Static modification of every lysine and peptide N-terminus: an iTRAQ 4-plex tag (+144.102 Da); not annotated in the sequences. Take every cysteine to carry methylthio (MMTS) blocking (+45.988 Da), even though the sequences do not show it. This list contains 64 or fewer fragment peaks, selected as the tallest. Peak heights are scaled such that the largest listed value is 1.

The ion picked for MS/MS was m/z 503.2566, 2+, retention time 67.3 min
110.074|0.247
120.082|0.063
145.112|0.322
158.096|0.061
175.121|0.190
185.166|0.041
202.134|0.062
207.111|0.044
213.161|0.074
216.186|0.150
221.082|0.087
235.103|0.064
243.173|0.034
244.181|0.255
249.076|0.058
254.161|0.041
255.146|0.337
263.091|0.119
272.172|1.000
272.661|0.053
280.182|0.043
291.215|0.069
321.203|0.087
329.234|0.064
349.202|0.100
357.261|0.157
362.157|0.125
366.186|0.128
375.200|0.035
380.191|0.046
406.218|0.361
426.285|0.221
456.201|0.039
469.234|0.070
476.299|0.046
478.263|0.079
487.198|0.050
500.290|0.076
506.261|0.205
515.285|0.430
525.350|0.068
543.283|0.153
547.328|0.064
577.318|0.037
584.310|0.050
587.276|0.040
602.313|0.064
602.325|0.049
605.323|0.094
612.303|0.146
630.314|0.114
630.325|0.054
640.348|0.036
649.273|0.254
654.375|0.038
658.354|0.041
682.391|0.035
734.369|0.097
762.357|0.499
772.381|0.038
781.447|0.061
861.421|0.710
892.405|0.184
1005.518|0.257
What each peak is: y1 (175.121), a1 (216.186), b1 (244.181), y2-H2O (254.161), y2-NH3 (255.146), y2 (272.172), b2 (357.261), int(ICV) (362.157), a3 (478.263), y4 (500.290), b3 (506.261), b4 (605.323), y5 (649.273), b5 (734.369), y6 (762.357)
Shortlist:
* VICVEPR (prob. 90%)
Mods: only the fixed ones
Elemental formula: C40[13C]3H76N11[15N]O11S2
Calculated mass: 1004.5269 Da
Mass error: -28.1 ppm
Bonds covered: 6 of 6
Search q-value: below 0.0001
Precursor neutral mass: 1004.499 Da
Residues whose order the peaks leave open: none

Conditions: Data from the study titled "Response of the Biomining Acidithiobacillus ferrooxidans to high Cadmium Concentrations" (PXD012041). Origin (species): Acidithiobacillus ferrooxidans ATCC 53993. The study asks how the biomining acidophile Acidithiobacillus ferrooxidans ATCC 53993 copes with high cadmium concentrations. Cells grown without cadmium, cells adapted to 100 mM CdSO4 and cells given a 60 min shock in 75 mM CdSO4 were compared by iTRAQ 4-plex quantitative proteomics. The three labelled samples were pooled into one mix, which was injected three times as technical replicates. Conditions of this sample: strain: ATCC 53993; material: cells; itraq mix: control (114), adapted to 100 mM CdSO4 (115), 60 min shock in 75 mM CdSO4 (116). The protease here was trypsin. Note that the instrument was TripleTOF 5600.